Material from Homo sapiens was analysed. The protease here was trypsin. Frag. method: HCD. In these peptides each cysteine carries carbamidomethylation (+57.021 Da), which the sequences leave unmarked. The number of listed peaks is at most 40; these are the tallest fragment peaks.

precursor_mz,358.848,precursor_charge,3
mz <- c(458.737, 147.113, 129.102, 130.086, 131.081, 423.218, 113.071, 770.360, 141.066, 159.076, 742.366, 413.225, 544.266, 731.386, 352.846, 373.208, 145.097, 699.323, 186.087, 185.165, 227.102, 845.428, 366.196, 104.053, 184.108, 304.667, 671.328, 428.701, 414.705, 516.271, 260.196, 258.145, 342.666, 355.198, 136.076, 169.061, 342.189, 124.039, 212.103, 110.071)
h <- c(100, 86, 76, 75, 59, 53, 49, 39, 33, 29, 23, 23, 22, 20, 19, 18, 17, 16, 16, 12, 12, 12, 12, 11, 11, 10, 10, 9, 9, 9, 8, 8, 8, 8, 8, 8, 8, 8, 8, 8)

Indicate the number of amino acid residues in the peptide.
10 amino acid residues.

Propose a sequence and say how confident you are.
GTANARMPEK (90%)

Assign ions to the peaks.
104.053 Imm-M
129.102 y1-H2O
130.086 y1-NH3
131.081 a2
141.066 b2-H2O
147.113 y1
159.076 b2
186.087 internal-AN
212.103 b3-H2O
227.102 internal-PE
258.145 y2-H2O
342.189 internal-NAR
342.666 b7-H2O^2+
352.846 precursor-H2O^3+
355.198 y3-H2O
366.196 y6^2+
373.208 y3
413.225 internal-ANAR
414.705 y7-NH3^2+
423.218 y7^2+
458.737 y8^2+
731.386 y6
845.428 y7

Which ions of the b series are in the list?
b2.